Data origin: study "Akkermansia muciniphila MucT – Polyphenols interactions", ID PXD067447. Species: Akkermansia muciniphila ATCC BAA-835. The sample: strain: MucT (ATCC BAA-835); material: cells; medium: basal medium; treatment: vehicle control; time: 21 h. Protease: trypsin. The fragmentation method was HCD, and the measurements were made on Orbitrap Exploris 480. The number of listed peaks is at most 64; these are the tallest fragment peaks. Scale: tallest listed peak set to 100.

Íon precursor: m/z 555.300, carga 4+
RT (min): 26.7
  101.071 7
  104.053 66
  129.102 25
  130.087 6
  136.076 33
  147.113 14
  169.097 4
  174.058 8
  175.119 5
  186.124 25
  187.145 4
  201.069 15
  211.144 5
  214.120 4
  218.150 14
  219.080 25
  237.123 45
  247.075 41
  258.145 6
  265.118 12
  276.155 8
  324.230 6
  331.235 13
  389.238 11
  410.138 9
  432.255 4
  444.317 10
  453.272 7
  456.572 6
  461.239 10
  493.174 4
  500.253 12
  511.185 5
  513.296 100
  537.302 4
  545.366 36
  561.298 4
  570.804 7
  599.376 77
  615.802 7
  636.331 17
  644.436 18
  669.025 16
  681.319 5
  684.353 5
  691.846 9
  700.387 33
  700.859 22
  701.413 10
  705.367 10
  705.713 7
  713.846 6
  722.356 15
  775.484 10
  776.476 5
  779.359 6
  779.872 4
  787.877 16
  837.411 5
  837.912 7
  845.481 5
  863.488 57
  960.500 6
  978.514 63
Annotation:
m/z 147.113: y1
m/z 218.150: y2
m/z 331.235: y3
m/z 444.317: y4
m/z 545.366: y5
m/z 644.436: y6
m/z 669.025: y17^3
m/z 214.120: b2
m/z 722.356: b12^2
m/z 787.877: b13^2
m/z 837.411: b14^2
m/z 129.102: y1-18
m/z 130.087: y1-17
m/z 713.846: b12-17^2
m/z 779.359: b13-17^2
m/z 186.124: a2
m/z 104.053: M immonium
m/z 136.076: Y immonium
m/z 837.912: b14^2+i
Peptide: NVGRYSKEKYSMMVTLLAK - 90%
Formula: C98H164N26O28S2
Monoisotopic mass: 2217.1650 Da
Explained intensity: 32%
Protein match: Uncharacterized protein (Amuc_0126, B2ULS6)
Protein positions: 426-444
Organism: Akkermansia muciniphila
Order not fixed by the main ion series: N1-V2, G3-M12
Probable co-eluting peptide: MDYTPLIEK [z=2] - b2 247.075, y2 276.155, y3 389.238, b3 410.138, b4 511.185, y5 599.376, y7 863.488, y8 978.514